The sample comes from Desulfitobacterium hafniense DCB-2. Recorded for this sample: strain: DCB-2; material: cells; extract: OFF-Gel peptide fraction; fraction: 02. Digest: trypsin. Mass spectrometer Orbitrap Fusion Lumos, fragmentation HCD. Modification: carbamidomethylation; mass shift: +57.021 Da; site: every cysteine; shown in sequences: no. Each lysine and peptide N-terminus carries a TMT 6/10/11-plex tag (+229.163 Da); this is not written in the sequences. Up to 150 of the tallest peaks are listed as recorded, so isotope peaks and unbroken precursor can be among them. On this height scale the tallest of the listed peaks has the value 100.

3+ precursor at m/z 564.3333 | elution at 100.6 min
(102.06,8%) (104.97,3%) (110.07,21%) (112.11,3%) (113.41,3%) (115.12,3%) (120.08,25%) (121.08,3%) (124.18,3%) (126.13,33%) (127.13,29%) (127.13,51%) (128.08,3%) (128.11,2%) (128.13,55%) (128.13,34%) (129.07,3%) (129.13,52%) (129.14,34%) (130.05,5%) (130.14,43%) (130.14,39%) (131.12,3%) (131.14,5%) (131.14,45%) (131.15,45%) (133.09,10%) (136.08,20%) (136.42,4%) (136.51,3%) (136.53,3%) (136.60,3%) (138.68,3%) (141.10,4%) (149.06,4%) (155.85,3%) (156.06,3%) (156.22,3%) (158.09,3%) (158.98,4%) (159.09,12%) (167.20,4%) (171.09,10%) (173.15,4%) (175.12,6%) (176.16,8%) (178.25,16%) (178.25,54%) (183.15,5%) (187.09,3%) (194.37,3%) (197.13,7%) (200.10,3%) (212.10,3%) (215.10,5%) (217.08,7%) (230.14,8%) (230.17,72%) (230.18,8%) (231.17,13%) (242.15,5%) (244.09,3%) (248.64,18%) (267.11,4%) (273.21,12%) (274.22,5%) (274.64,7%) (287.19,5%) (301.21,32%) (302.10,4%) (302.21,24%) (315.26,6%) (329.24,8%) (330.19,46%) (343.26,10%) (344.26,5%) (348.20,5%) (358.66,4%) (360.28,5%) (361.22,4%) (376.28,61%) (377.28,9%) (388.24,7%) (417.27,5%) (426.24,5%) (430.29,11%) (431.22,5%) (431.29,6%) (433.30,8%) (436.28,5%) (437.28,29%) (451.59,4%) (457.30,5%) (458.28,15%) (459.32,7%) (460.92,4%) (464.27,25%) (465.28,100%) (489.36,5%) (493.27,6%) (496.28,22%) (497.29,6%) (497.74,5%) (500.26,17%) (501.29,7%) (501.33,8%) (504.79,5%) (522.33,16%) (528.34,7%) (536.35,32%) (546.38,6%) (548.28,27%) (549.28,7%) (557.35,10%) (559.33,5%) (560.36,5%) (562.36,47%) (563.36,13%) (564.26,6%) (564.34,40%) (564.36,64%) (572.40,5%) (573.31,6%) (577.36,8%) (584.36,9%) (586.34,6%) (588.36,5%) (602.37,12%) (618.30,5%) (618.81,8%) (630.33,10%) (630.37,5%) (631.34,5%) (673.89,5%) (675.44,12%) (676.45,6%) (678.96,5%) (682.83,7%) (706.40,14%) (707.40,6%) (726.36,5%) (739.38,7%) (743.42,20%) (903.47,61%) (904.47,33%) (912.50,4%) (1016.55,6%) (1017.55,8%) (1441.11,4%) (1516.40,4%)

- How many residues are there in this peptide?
  The peptide has 11 residues.

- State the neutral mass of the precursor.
  1689.978 Da, the result of (m/z minus 1.00728) times 3.

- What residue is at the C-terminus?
  K, lysine.

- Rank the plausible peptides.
    GTITEGDLLWK - very strong, 99%

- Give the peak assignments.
  102.06 (E immonium) | 126.13 (reporter ion) | 127.13 (reporter ion) | 127.13 (reporter ion) | 128.13 (reporter ion) | 128.13 (reporter ion) | 129.13 (reporter ion) | 129.14 (reporter ion) | 130.14 (reporter ion) | 130.14 (reporter ion) | 131.14 (reporter ion) | 131.14 (reporter ion) | 131.15 (reporter ion) | 159.09 (W immonium) | 230.17 (tag ion) | 231.17 (tag ion M+1) | 287.19 (b1) | 376.28 (y1) | 377.28 (y1 M+1) | 388.24 (b2) | 501.33 (b3) | 562.36 (y2) | 563.36 (y2 M+1) | 584.36 (b4-H2O) | 602.37 (b4) | 675.44 (y3) | 676.45 (y3 M+1) | 903.47 (b7) | 904.47 (b7 M+1) | 1016.55 (b8)

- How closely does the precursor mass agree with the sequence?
  The error is +4.3 ppm, given a calculated m/z of 564.3308.